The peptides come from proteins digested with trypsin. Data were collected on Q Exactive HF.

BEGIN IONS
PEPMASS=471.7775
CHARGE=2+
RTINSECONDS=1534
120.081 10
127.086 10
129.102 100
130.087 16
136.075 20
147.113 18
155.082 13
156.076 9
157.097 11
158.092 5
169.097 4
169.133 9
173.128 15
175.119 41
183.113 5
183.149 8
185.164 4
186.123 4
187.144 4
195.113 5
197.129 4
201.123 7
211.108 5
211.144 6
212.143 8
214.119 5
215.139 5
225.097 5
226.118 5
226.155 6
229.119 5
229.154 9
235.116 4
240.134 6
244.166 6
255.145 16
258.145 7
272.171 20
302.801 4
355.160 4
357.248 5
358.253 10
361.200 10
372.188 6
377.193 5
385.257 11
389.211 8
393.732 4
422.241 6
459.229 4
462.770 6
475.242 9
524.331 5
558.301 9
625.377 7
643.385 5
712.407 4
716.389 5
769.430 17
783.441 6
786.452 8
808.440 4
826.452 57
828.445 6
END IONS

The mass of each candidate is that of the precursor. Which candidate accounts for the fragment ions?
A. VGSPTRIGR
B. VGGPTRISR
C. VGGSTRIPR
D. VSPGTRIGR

Choice C (VGGSTRIPR). Ion matches (b and y): 5 for A, 6 for B, 9 for C and 2 for D.

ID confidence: 0.99
Marked peaks:
| m/z | ion |
|---|---|
| 129.102 | a2 |
| 157.097 | b2 |
| 158.092 | y1-NH3 |
| 175.119 | y1 |
| 183.149 | internal-IP-CO |
| 186.123 | a3 |
| 211.144 | internal-IP |
| 214.119 | b3 |
| 255.145 | y2-NH3 |
| 272.171 | y2 |
| 385.257 | y3 |
| 393.732 | y7++ |
| 422.241 | y8++ |
| 462.770 | precursor-H2O++ |
| 524.331 | y4-NH3 |
| 558.301 | b6 |
| 625.377 | y5-NH3 |
| 712.407 | y6-NH3 |
| 769.430 | y7-NH3 |
| 786.452 | y7 |
| 826.452 | y8-NH3 |